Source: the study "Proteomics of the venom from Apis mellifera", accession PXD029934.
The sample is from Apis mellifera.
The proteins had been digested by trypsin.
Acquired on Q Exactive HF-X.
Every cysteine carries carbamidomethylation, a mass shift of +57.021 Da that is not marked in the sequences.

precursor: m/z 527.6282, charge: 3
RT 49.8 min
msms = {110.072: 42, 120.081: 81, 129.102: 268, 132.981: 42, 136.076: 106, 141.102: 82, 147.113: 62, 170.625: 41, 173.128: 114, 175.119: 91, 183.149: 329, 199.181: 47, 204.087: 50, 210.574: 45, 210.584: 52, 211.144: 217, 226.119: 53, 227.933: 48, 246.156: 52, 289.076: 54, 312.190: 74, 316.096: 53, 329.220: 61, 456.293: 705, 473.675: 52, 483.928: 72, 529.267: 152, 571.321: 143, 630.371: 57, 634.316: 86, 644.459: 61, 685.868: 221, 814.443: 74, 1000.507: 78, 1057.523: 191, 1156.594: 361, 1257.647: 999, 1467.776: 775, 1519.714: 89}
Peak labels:
175.119: y1 +R
246.156: y2 +A
456.293: y4 +PI
571.321: y5 +D
814.443: y7 +DK
1000.507: y9 +GE
1057.523: y10 +G
529.267: y10^2+
1156.594: y11 +V
1257.647: y12 +T
685.868: y13^2+ +L
1467.776: y14 +P
211.144: b2 +LP
183.149: a2
312.190: internal-PLT
Sequences that fit:
1. LPLTVGGEDKDPIAR (confidence 99%)
Mods: none; Elemental formula: C69H117N19O23; Calculated monoisotopic mass: 1579.8570 Da; Precursor mass error: +3.7 ppm; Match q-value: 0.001; Source protein: alpha-1,2-Mannosidase (LOC100576383, A0A7M7MGP7); Protein's organism: Apis mellifera; Observed mass: 1579.863 Da; Stretches of unproven order: G7-E8, D9-K10, P12-I13